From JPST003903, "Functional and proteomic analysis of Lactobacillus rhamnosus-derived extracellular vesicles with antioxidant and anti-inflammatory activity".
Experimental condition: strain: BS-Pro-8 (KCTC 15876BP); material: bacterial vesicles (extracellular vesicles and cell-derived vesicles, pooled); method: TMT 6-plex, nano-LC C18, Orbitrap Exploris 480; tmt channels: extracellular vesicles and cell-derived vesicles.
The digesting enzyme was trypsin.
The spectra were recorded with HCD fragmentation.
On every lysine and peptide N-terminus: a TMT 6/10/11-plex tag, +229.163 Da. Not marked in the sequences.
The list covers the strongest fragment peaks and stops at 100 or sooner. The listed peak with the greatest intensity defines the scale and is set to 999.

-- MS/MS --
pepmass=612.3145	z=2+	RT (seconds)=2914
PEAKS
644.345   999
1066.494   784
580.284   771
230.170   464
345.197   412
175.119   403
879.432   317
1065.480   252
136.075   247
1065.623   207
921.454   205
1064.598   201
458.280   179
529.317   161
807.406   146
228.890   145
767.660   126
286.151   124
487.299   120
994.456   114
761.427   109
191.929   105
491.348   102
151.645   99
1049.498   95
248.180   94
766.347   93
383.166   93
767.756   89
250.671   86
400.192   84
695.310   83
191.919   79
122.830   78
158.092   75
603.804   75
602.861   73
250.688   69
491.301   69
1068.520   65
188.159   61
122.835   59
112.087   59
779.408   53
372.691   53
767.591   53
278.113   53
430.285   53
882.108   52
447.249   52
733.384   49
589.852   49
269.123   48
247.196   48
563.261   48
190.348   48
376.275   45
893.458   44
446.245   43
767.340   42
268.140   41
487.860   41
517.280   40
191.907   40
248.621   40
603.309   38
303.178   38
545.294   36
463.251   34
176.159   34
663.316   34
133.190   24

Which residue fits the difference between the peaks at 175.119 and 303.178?
The peaks are 128.059 apart, matching glutamine (Q) with residue mass 128.059.

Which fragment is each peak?
175.12 (y1); 303.18 (y2); 580.28 (y4); 695.31 (y5); 766.35 (y6); 879.43 (y7); 345.20 (b1); 458.28 (b2); 529.32 (b3); 644.35 (b4); 807.41 (b5); 921.45 (b6); 158.09 (y1-NH3); 286.15 (y2-NH3); 400.19 (y3-NH3); 563.26 (y4-NH3); 430.29 (a2); 779.41 (a5); 893.46 (a6); 603.31 (prec-H2O 2+); 603.80 (prec-NH3 2+); 278.11 (YN internal); 112.09 (immonium R-NH3); 136.08 (immonium Y); 230.17 (intact tag)

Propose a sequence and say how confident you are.
DLADYNQR
Estimated confidence: 99%